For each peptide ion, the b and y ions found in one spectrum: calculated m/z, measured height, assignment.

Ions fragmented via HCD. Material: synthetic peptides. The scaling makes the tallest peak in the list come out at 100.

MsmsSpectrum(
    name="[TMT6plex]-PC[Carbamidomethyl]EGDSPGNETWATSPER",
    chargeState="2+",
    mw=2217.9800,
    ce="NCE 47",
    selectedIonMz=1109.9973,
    ms2=[(175.119, 100, "y1"), (304.162, 4, "y2"), (327.223, 3, "b1"), (401.214, 40, "y3"), (487.254, 30, "b2"), (488.246, 25, "y4"), (589.294, 11, "y5"), (616.296, 24, "b3"), (660.331, 9, "y6"), (673.318, 12, "b4"), (788.345, 78, "b5"), (846.410, 8, "y7"), (875.377, 28, "b6"), (947.458, 7, "y8"), (1029.451, 7, "b8"), (1143.494, 6, "b9"), (1247.565, 2, "y11"), (1272.536, 3, "b10"), (1344.618, 2, "y12"), (1431.650, 6, "y13")]
)

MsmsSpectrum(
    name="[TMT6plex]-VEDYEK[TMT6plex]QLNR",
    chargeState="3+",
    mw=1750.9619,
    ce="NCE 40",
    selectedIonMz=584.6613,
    ms2=[(175.119, 65, "y1"), (289.162, 12, "y2"), (329.239, 25, "b1"), (402.246, 8, "y3"), (444.285, 20, "y5 2+"), (458.281, 21, "b2"), (508.806, 4, "y6 2+"), (530.305, 11, "y4"), (573.308, 100, "b3"), (590.338, 71, "y7 2+"), (611.840, 44, "b6 2+"), (647.851, 12, "y8 2+"), (675.869, 38, "b7 2+"), (712.373, 25, "y9 2+"), (732.411, 11, "b8 2+"), (736.371, 26, "b4"), (789.432, 34, "b9 2+"), (865.414, 26, "b5"), (887.562, 5, "y5"), (1016.605, 2, "y6"), (1294.695, 5, "y8"), (1423.738, 13, "y9")]
)

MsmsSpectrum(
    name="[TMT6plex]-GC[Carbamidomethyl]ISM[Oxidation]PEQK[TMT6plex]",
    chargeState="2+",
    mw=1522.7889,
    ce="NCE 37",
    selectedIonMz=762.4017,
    ms2=[(287.192, 27, "b1"), (365.718, 3, "y4 2+"), (376.276, 63, "y1"), (447.222, 82, "b2"), (504.334, 64, "y2"), (560.306, 61, "b3"), (633.377, 9, "y3"), (647.338, 100, "b4"), (794.374, 20, "b5"), (877.465, 3, "y5"), (964.497, 8, "y6"), (1020.469, 6, "b7"), (1077.581, 2, "y7"), (1148.528, 5, "b8")]
)

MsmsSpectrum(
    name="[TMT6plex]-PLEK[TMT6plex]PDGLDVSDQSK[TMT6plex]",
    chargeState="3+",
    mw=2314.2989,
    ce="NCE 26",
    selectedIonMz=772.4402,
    ms2=[(376.276, 7, "y1"), (463.308, 7, "y2"), (463.807, 11, "b4 2+"), (569.350, 15, "b3"), (569.847, 100, "b6 2+"), (591.366, 22, "y3"), (654.900, 7, "b8 2+"), (706.393, 4, "y4"), (712.414, 48, "b9 2+"), (761.948, 15, "b10 2+"), (793.425, 11, "y5"), (805.464, 7, "b11 2+"), (862.977, 30, "b12 2+"), (873.986, 7, "y12 2+"), (892.494, 19, "y6"), (1007.521, 4, "y7"), (1177.626, 33, "y9"), (1389.706, 4, "y11")]
)

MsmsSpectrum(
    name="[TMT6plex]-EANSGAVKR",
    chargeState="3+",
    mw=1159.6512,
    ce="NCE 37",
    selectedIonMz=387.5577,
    ms2=[(175.119, 100, "y1"), (201.645, 7, "y3 2+"), (237.163, 8, "y4 2+"), (265.674, 7, "y5 2+"), (303.214, 47, "y2"), (359.213, 77, "b1"), (402.282, 46, "y3"), (430.250, 71, "b2"), (473.319, 36, "y4"), (530.341, 42, "y5"), (544.293, 60, "b3"), (617.373, 17, "y6"), (688.346, 20, "b5"), (759.383, 6, "b6")]
)

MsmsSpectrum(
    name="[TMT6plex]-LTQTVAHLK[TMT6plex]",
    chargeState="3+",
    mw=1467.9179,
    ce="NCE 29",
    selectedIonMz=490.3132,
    ms2=[(313.713, 68, "y3 2+"), (343.254, 4, "b1"), (349.232, 30, "y4 2+"), (376.276, 60, "y1"), (398.766, 4, "y5 2+"), (444.302, 4, "b2"), (449.290, 2, "y6 2+"), (489.360, 100, "y2"), (547.332, 14, "b8 2+"), (563.843, 4, "y8 2+"), (572.361, 17, "b3"), (626.419, 45, "y3"), (673.408, 46, "b4"), (697.456, 31, "y4"), (772.477, 30, "b5"), (796.524, 3, "y5"), (843.514, 65, "b6")]
)

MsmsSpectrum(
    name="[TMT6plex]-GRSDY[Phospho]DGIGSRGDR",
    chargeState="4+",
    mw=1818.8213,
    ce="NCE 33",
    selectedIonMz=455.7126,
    ms2=[(175.119, 42, "y1"), (222.150, 13, "b2 2+"), (287.192, 15, "b1"), (295.654, 5, "y5 2+"), (323.180, 74, "b4 2+"), (324.165, 37, "y6 2+"), (347.167, 19, "y3"), (380.707, 12, "y7 2+"), (409.217, 100, "y8 2+"), (444.694, 9, "b5 2+"), (466.731, 34, "y9 2+"), (491.894, 4, "b11 3+"), (502.208, 63, "b6 2+"), (530.719, 87, "b7 2+"), (549.244, 52, "b13 3+"), (587.261, 9, "b8 2+"), (588.246, 38, "y10 2+"), (615.771, 10, "b9 2+"), (645.759, 7, "y11 2+"), (689.275, 7, "y12 2+")]
)